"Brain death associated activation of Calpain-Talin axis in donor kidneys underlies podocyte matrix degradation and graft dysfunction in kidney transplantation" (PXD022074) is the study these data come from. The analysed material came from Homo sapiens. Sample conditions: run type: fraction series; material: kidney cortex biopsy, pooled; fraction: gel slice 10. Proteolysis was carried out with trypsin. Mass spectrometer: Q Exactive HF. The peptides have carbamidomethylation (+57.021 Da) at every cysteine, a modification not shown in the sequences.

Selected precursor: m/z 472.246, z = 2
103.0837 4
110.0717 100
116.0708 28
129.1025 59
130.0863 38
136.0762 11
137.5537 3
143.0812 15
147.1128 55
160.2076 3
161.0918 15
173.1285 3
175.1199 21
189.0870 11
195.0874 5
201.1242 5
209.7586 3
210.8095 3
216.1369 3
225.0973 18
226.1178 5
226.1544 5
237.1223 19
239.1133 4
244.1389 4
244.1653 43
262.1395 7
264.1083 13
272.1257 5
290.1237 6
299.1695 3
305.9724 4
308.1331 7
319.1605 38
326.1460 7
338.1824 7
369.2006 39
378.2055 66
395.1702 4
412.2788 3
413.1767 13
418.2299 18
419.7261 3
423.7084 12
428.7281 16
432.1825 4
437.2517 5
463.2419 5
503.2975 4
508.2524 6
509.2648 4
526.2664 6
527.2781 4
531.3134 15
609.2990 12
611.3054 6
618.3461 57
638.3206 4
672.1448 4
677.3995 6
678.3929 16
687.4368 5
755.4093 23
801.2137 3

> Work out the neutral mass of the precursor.
That works out to 942.477 Da: (m/z − 1.00728) × 2.

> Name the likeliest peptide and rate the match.
STHSLVGDK
Chance of being right: 99%
Not ruled out: -

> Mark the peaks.
- y(1), 147.1128
- y(2), 262.1395
- y(3), 319.1605
- y(4), 418.2299
- y(5), 531.3134
- y(6), 618.3461
- y(7), 755.4093
- y(7)^2, 378.2055
- y(8)^2, 428.7281
- b(2), 189.0870
- b(3), 326.1460
- b(4), 413.1767
- b(5), 526.2664
- y(1)-H2O, 129.1025
- y(1)-NH3, 130.0863
- y(7)-H2O^2, 369.2006
- y(8)-H2O^2, 419.7261
- b(3)-H2O, 308.1331
- b(4)-H2O, 395.1702
- b(5)-H2O, 508.2524
- a(2), 161.0918
- prec-H2O^2, 463.2419
- internal-SL-CO, 173.1285
- internal-SL, 201.1242
- internal-HS, 225.0973
- internal-TH, 239.1133
- internal-VGD, 272.1257
- internal-HSL, 338.1824
- internal-HSLV, 437.2517
- H immonium, 110.0717